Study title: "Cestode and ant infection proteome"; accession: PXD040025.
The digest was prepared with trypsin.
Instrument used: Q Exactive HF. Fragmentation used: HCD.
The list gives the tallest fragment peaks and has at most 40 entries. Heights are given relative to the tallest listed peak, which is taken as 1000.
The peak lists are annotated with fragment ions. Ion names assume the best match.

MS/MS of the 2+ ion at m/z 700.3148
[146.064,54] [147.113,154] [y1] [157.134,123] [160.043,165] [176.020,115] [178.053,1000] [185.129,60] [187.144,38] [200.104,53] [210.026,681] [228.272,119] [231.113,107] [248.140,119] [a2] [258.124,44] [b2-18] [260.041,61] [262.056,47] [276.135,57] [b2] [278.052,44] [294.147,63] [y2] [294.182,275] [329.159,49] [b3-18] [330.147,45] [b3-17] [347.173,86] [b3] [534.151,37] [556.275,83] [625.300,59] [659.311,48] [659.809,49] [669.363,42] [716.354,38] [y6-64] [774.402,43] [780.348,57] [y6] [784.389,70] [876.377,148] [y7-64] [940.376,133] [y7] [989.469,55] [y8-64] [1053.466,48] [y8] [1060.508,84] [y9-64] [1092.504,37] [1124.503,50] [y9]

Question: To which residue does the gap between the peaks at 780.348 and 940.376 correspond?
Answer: The match is cysteine (C) with carbamidomethylation: gap 160.028, residue mass 160.031.

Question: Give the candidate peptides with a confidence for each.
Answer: {"QFAIC(cam)DEELM(ox)K": 0.99}

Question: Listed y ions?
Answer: y1, y2, y6, y7, y8 and y9.

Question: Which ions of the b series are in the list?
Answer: b2 and b3.